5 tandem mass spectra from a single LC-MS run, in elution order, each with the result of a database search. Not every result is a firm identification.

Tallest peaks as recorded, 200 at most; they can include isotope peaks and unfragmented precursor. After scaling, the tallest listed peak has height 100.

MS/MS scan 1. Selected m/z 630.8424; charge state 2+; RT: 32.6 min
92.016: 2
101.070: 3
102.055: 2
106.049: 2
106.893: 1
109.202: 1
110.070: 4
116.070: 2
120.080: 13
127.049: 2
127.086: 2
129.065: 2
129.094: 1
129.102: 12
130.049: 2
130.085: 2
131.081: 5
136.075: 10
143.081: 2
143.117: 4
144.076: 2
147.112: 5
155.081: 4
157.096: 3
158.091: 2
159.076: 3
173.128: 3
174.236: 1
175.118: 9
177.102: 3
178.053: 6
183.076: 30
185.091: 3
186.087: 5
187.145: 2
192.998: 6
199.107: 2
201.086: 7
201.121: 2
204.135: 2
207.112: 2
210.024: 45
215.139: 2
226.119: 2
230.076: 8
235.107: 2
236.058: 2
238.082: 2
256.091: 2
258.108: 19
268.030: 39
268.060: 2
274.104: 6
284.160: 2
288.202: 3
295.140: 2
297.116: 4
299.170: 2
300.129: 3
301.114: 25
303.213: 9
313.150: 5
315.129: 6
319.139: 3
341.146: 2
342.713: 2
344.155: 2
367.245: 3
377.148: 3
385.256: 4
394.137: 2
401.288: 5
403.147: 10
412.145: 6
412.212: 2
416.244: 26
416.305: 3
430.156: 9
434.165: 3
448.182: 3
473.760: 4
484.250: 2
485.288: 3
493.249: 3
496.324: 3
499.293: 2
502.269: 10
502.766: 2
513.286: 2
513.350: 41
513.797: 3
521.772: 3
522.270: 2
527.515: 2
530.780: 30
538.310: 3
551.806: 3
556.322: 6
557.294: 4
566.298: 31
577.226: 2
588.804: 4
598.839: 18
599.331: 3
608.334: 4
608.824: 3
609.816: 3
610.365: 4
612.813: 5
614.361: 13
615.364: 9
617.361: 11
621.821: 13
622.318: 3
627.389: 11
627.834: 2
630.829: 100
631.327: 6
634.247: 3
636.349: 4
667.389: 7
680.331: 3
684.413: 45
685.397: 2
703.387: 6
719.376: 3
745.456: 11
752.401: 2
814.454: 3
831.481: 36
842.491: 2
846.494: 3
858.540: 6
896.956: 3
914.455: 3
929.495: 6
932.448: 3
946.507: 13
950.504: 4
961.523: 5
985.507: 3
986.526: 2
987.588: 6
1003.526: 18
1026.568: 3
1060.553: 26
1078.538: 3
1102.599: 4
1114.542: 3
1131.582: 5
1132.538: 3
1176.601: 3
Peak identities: y6 (745.46); y5 (617.36); b3 (403.15); y1 (175.12); b2 (274.10); y7 (858.54); y8 (987.59); a1 (131.08); y3 (401.29); y9 (1102.60); y9++ (551.81); y8-H2O++ (485.29); y2 (288.20); b1 (159.08); imm(E) (102.06); y4-NH3 (499.29); b2-H2O (256.09); y1-NH3 (158.09)
First choice: (cam)-TDELKTDLLR (0.35)
Measured neutral mass: 1259.670 Da

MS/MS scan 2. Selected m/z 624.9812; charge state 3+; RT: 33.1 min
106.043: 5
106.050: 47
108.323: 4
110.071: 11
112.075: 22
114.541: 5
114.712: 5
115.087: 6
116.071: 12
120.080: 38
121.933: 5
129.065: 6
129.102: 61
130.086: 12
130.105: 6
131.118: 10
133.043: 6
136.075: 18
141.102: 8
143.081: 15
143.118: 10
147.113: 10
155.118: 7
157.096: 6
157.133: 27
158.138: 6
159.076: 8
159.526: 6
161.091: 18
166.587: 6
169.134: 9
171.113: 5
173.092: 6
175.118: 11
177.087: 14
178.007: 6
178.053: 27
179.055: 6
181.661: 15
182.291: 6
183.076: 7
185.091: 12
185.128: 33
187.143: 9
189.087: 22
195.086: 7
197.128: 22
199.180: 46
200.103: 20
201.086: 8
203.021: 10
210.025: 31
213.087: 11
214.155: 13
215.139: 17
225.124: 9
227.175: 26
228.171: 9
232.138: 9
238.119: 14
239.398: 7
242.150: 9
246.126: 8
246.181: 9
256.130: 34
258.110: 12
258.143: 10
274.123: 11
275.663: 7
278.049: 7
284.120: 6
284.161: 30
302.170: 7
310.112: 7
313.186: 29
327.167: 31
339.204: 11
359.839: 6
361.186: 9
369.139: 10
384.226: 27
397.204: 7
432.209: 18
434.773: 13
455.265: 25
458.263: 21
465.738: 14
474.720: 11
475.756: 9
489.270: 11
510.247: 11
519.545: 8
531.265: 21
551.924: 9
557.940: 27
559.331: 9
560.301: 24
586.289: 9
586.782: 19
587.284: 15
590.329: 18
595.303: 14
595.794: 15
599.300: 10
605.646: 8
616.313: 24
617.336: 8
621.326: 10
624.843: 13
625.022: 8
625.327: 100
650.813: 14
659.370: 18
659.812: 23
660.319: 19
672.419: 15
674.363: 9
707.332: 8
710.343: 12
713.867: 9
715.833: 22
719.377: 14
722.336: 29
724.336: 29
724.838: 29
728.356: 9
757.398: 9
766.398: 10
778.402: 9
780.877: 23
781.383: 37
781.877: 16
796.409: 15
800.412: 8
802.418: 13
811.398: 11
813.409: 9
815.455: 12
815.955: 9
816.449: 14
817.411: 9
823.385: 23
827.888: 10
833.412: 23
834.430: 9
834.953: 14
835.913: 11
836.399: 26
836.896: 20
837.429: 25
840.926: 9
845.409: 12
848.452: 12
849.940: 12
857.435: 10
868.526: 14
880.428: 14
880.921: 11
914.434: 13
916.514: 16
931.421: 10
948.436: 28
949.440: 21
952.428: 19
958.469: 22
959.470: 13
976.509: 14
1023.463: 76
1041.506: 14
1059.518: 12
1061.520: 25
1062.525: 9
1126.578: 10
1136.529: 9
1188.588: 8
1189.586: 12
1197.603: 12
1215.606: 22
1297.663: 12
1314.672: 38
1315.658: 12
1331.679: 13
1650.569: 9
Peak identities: y12++ M+1 (781.38); b2 (185.13); b3 (313.19); y11++ (724.34); y11++ M+1 (724.84); y7 (948.44); a2 (157.13); y13-NH3++ (836.40); y8 (1061.52); y10++ (659.81); y12++ (780.88); y6 (833.41); y11-NH3++ (715.83); y8++ (531.27); y7 M+1 (949.44); y13-NH3++ M+1 (836.90); y10++ M+1 (660.32); y9-NH3++ (586.78); y4 (590.33); y14+++ (587.28); y5 (719.38); y9++ (595.30); y10-H2O++ (650.81); y14++ (880.43); y9 (1189.59); y14++ M+1 (880.92); y7++ (474.72); y1 (175.12); y3 (489.27); y13-H2O++ (835.91); y7-NH3 (931.42); y9-H2O++ (586.29); y2 (361.19); y8 M+1 (1062.53); a2 M+1 (158.14)
First choice: IAQLEEQLDNETKE(cam)R (0.50); else IAQLEEQLDNETK(cam)ER (0.25)
The peaks do not settle the modification site.
Measured neutral mass: 1871.922 Da

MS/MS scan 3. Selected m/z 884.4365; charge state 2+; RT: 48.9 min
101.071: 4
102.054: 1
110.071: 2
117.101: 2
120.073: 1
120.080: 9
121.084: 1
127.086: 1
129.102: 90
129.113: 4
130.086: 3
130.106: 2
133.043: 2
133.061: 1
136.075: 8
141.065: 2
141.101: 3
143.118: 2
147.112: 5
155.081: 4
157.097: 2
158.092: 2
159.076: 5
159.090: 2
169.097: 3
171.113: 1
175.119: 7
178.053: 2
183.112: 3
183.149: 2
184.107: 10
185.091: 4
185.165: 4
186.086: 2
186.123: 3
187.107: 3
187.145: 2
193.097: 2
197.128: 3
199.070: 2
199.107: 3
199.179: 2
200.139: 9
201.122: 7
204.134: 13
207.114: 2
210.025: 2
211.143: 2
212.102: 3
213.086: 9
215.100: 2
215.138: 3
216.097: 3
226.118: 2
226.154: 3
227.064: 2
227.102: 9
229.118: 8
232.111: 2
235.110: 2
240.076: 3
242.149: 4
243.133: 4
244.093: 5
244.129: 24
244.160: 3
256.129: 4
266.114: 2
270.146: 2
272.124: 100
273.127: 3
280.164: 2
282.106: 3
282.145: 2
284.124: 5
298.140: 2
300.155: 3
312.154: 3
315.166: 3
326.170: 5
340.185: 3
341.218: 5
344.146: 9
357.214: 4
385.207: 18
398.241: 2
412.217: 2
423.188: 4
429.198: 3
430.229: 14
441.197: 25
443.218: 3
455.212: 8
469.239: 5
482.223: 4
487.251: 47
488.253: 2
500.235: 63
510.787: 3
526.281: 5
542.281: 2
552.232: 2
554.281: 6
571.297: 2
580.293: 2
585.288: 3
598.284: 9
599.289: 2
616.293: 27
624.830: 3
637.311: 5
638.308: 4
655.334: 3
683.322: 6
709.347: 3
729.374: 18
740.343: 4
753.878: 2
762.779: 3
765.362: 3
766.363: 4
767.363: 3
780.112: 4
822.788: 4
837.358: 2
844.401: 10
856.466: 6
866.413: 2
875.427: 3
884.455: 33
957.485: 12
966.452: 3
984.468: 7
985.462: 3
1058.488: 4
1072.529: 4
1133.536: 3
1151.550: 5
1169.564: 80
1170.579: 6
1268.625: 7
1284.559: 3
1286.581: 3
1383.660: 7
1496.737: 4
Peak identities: b2 (272.12); a1 (129.10); y11 (1169.56); b4 (500.24); y5 (487.25); y6 (616.29); internal PDLD (441.20); a2 (244.13); y7 (729.37); b3 (385.21); y4 (430.23); y2 (204.13); y9 (957.49); y8 (844.40); y6-H2O (598.28); internal PD (213.09); internal DID (344.15); internal PE (227.10); internal DI (229.12); y12 (1268.63); y13 (1383.66); internal DI-CO (201.12); y13-H2O++ (683.32); internal PDLDI (554.28); internal PDL (326.17); y5-H2O (469.24); y11-H2O (1151.55); y1 (147.11); internal EGP (284.12); y14 (1496.74); b4-H2O (482.22); internal IE (243.13); internal GP (155.08); a3 (357.21); internal PD-CO (185.09); prec-H2O++ (875.43); internal VP (197.13); internal PE-CO (199.11); internal IE-CO (215.14); y2-NH3 (187.11); internal DVP (312.15); internal IEG (300.16); b2 M+1 (273.13); y3-H2O (315.17); y1-NH3 (130.09); y11++ (585.29); y2-H2O (186.12); y5 M+1 (488.25); y4-H2O (412.22); internal IEG-H2O (282.15); y6-H2O M+1 (599.29); b1 (157.10); internal EGP-H2O (266.11); internal DV (215.10); a1 M+1 (130.11); internal GP-CO (127.09); imm(E) (102.05)
First choice: (cam)-VDIDVPDLDIEGPEGK (0.45); else VD(cam)IDVPDLDIEGPEGK (0.25)
The peaks do not settle the modification site.
Measured neutral mass: 1766.858 Da

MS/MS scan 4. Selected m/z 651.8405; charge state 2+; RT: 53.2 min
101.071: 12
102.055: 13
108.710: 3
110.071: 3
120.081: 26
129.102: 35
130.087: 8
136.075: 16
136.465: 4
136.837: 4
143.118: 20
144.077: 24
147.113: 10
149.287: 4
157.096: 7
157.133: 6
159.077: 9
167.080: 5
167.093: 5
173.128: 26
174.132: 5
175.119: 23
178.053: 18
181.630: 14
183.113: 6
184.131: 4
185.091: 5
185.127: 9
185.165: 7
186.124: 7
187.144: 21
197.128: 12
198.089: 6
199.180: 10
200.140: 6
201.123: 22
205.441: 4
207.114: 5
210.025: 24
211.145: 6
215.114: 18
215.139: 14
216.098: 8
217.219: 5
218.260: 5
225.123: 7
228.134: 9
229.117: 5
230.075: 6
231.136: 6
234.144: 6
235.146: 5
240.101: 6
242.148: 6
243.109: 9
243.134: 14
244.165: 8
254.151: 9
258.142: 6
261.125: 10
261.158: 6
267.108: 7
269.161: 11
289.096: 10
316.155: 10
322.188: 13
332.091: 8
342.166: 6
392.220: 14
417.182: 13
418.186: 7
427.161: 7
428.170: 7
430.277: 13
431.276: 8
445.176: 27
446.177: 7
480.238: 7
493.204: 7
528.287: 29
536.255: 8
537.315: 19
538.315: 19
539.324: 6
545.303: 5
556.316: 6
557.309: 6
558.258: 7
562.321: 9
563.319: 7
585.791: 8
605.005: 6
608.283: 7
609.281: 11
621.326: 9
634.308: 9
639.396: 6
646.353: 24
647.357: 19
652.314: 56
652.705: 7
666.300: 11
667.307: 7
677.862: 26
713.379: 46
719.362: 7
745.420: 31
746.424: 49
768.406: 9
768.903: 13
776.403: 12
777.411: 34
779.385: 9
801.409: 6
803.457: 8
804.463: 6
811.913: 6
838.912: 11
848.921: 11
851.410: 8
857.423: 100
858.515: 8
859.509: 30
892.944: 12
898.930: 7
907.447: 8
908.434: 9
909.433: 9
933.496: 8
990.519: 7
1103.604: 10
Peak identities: y7 (745.42); b4 (445.18); y6 (646.35); y1 (175.12); y6 M+1 (647.36); y4 (430.28); a4 (417.18); b3 (332.09); b4 M+1 (446.18); b4-H2O (427.16); a4 M+1 (418.19); b5 (558.26); y5 (545.30)
First choice: C(pyrocam)STLIVTDLAAR (0.40)
Measured neutral mass: 1301.666 Da

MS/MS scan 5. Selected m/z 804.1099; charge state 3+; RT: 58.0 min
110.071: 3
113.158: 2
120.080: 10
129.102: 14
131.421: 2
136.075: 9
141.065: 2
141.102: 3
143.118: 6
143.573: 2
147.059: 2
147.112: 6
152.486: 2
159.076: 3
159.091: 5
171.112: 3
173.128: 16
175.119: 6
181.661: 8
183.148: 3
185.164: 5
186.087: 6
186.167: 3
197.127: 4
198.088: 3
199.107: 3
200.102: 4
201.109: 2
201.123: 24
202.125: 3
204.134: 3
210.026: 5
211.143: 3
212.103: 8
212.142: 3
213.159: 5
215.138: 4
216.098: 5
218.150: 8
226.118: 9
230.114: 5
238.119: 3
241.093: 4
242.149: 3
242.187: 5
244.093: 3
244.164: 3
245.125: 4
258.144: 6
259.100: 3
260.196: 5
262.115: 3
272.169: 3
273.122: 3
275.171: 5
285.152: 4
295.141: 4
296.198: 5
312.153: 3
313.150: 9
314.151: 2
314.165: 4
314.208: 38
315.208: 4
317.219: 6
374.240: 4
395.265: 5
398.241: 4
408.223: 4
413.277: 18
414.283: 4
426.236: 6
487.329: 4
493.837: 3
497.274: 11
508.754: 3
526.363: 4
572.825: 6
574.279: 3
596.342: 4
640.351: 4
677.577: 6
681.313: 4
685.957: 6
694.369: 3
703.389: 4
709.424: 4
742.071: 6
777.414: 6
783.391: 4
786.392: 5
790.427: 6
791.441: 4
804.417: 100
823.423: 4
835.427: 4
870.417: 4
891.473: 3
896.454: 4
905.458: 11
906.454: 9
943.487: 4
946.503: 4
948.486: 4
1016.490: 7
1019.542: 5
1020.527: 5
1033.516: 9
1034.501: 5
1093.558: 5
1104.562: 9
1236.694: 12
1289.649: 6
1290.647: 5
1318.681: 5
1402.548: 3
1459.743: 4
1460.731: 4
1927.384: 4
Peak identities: no assignments
First choice: no peptide assigned
Measured neutral mass: 2409.308 Da

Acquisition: The sample was prepared from Mus musculus. Experimental condition: material: keratinocytes; genotype: Cre-inducible TurboID-MAP3K1 transgenic. Protein cleavage by trypsin. Spectra were recorded on Orbitrap Eclipse using HCD fragmentation.